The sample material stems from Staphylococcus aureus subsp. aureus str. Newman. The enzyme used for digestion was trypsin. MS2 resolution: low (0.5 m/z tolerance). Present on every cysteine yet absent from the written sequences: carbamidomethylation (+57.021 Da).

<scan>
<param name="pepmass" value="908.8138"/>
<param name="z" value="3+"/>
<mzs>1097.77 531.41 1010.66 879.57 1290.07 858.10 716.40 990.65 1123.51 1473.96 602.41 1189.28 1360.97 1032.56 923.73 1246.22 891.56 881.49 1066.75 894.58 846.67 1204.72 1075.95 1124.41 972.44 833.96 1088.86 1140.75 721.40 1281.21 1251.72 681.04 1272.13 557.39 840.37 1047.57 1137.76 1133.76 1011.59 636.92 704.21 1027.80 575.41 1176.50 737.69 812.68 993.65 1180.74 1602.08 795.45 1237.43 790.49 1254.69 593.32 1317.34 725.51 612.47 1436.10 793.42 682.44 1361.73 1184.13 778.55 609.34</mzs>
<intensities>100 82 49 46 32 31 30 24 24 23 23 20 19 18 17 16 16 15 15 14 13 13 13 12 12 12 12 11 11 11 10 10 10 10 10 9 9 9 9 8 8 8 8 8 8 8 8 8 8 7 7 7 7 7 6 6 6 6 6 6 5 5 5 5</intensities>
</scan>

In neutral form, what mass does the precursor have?
It comes to 2723.420 Da, via (m/z − 1.00728) × 3.

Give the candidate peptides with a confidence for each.
1. SFINLSQTVGELAIQLMYNAPSSIK: 99%

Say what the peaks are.
531.41 is y5; 557.39 is b5-H2O; 575.41 is b5; 602.41 is y6; 681.04 is b13++; 716.40 is y7; 737.69 is b14++; 790.49 is b7; 858.10 is b16++; 879.57 is y8; 891.56 is b8; 923.73 is b17++; 990.65 is b9; 993.65 is y9-NH3; 1010.66 is y9; 1011.59 is y9 isotope; 1047.57 is b10; 1066.75 is y20-H2O++; 1075.95 is y20++; 1088.86 is b20-H2O++; 1097.77 is b20++; 1123.51 is y10 or y21-H2O++; 1176.50 is b11; 1189.28 is y22++; 1251.72 is y11; 1290.07 is b24++; 1360.97 is b13; 1436.10 is y13; 1473.96 is b14; 1602.08 is b15

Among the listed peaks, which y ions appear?
y5, y6, y7, y8, y9, y11, y13, y20 and y22.